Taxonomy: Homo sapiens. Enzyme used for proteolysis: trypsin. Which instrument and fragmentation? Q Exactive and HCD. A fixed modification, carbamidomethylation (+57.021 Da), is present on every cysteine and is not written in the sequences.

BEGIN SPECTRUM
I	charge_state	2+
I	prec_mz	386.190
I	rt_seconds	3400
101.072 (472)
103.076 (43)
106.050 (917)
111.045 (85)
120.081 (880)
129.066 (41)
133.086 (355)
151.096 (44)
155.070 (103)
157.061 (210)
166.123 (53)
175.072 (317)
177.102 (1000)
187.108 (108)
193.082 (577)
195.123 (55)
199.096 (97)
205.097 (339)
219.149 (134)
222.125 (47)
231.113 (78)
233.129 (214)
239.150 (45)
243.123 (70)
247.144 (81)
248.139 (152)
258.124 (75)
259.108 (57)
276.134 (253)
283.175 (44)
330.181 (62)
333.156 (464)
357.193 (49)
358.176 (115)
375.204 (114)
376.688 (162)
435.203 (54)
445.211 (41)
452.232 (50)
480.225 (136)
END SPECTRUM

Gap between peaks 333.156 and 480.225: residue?
The step is 147.069; phenylalanine (F) has residue mass 147.068 and matches it.

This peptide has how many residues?
7 residues.

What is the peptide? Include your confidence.
GFQFVSS
Conf.: highly likely, 95%
Close rivals: none in contention

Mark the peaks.
101.072 [imm. Q], 106.050 [y(1)+], 120.081 [imm. F], 175.072 [y(2)-H2O+], 177.102 [a(2)+], 187.108 [int(VS)], 193.082 [y(2)+], 205.097 [b(2)+], 219.149 [int(FV-CO)], 247.144 [int(FV)], 248.139 [int(FQ-CO)], 276.134 [int(FQ)], 333.156 [b(3)+], 375.204 [int(QFV)], 452.232 [a(4)+], 480.225 [b(4)+]

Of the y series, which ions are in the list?
y1 and y2.

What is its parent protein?
CCHC-type zinc finger nucleic acid binding protein (CNBP, P62633), residues 42 to 48.